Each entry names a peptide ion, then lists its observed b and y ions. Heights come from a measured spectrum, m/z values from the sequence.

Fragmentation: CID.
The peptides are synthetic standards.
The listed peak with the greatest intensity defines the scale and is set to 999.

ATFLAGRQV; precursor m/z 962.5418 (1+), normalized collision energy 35
    (320.160 30) (b3)
    (402.246 20) (y3)
    (433.245 90) (b4)
    (459.267 80) (y4)
    (504.282 90) (b5)
    (530.305 80) (y5)
    (561.303 50) (b6)
    (643.389 100) (y6)
    (717.404 999) (b7)
    (790.457 120) (y7)
    (845.463 390) (b8)
    (891.505 20) (y8)

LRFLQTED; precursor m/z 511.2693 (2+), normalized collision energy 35
    (263.087 62) (y2)
    (270.192 173) (b2)
    (364.135 382) (y3)
    (380.229 74) (b6++)
    (417.261 37) (b3)
    (444.751 999) (b7++)
    (492.194 222) (y4)
    (530.345 271) (b4)
    (605.278 25) (y5)
    (658.404 715) (b5)
    (752.346 173) (y6)
    (759.451 284) (b6)
    (888.494 185) (b7)

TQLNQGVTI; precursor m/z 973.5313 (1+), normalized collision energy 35
    (343.198 12) (b3)
    (457.241 35) (b4)
    (517.298 106) (y5)
    (585.299 212) (b5)
    (631.341 176) (y6)
    (642.321 71) (b6)
    (741.389 999) (b7)
    (744.425 223) (y7)
    (842.437 458) (b8)

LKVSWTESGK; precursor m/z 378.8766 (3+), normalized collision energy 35
    (147.113 24) (y1)
    (204.134 49) (y2)
    (210.608 37) (y4++)
    (242.186 183) (b2)
    (261.132 378) (y5++)
    (291.166 414) (y3)
    (307.687 463) (b5++)
    (341.255 49) (b3)
    (354.172 97) (y6++)
    (358.211 402) (b6++)
    (397.688 37) (y7++)
    (420.209 731) (y4)
    (422.732 110) (b7++)
    (428.287 61) (b4)
    (447.222 305) (y8++)
    (466.248 37) (b8++)
    (494.759 999) (b9++)
    (511.269 292) (y9++)
    (521.257 475) (y5)
    (614.366 146) (b5)
    (707.336 37) (y6)
    (715.414 49) (b6)

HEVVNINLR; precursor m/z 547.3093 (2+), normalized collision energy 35
    (175.119 10) (y1)
    (267.109 370) (b2)
    (366.177 130) (b3)
    (402.246 60) (y3)
    (465.246 90) (b4)
    (515.330 50) (y4)
    (579.289 30) (b5)
    (629.373 200) (y5)
    (692.373 30) (b6)
    (728.441 460) (y6)
    (806.416 20) (b7)
    (827.510 999) (y7)
    (919.500 20) (b8)
    (956.552 360) (y8)

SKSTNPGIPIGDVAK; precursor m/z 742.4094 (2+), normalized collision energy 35
    (216.134 30) (b2)
    (218.150 20) (y2)
    (303.166 20) (b3)
    (317.218 80) (y3)
    (404.214 40) (b4)
    (406.747 10) (y8++)
    (432.245 20) (y4)
    (483.785 40) (y10++)
    (489.267 80) (y5)
    (518.257 150) (b5)
    (602.351 20) (y6)
    (615.310 30) (b6)
    (633.838 10) (b13++)
    (669.357 30) (b14++)
    (672.331 20) (b7)
    (698.893 20) (y14++)
    (699.404 999) (y7)
    (785.415 509) (b8)
    (812.488 40) (y8)
    (869.509 80) (y9)
    (966.562 909) (y10)
    (995.552 30) (b10)
    (1052.573 30) (b11)
    (1080.605 100) (y11)
    (1167.600 90) (b12)
    (1181.652 90) (y12)
    (1266.669 40) (b13)
    (1268.684 190) (y13)
    (1337.706 60) (b14)

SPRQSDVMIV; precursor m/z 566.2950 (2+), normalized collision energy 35
    (231.170 60) (y2)
    (362.211 20) (y3)
    (451.213 230) (b8++)
    (469.252 30) (b4)
    (507.755 999) (b9++)
    (556.284 30) (b5)
    (671.311 20) (b6)
    (770.379 70) (b7)
    (901.420 290) (b8)
    (1014.504 20) (b9)